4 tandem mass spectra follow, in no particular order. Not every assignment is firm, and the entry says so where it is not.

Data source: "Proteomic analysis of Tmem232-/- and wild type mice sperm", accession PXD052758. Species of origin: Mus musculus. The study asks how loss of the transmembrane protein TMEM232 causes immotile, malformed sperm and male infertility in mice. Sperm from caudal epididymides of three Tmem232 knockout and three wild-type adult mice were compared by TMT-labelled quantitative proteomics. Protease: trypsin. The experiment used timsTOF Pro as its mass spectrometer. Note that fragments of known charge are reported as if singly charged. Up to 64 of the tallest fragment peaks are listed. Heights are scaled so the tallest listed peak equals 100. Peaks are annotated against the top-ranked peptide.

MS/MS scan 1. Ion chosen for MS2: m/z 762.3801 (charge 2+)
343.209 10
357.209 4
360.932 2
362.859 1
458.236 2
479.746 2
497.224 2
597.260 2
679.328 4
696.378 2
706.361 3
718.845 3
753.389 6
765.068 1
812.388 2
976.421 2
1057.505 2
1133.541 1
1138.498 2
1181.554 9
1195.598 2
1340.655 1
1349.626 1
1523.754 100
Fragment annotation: nothing assigned
Best candidate: no confident match

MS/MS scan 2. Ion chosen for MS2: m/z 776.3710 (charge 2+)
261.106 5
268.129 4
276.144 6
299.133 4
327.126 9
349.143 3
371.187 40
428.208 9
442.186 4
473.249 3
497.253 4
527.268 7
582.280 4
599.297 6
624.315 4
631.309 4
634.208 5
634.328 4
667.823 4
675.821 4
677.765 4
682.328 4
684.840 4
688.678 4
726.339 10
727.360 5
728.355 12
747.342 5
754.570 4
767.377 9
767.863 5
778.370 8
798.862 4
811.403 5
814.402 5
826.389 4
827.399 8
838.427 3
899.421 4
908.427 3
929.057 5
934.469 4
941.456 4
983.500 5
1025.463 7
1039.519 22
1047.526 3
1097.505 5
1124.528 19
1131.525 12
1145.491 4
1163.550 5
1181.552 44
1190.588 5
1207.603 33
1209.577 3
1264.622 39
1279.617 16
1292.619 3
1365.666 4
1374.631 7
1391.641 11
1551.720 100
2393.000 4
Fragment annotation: nothing assigned
Best candidate: none found

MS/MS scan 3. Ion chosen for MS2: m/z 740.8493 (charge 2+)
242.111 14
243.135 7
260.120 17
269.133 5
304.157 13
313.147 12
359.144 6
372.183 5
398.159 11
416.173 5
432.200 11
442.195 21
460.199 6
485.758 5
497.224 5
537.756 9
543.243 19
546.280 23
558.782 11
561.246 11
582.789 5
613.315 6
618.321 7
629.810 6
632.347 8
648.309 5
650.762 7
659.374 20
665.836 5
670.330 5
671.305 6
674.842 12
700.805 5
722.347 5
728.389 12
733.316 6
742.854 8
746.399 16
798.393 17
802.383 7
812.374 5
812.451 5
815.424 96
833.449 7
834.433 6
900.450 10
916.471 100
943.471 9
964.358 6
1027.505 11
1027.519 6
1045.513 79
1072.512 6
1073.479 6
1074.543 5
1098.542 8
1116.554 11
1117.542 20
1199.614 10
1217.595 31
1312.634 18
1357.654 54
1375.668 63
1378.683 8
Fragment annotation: nothing assigned
Best candidate: unidentified

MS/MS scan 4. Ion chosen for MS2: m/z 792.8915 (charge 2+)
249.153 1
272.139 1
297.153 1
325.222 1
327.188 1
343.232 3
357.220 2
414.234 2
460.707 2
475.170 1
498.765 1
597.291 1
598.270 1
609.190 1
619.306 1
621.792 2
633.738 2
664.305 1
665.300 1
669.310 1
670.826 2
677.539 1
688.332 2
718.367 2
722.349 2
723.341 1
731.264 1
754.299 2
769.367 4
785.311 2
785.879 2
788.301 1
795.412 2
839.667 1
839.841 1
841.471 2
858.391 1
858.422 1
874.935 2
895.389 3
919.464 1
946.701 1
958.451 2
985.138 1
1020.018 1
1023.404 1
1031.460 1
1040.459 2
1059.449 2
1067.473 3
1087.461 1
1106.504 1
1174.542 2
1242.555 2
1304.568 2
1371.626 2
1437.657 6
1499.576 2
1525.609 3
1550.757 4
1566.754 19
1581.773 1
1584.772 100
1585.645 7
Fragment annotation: nothing assigned
Best candidate: no confident match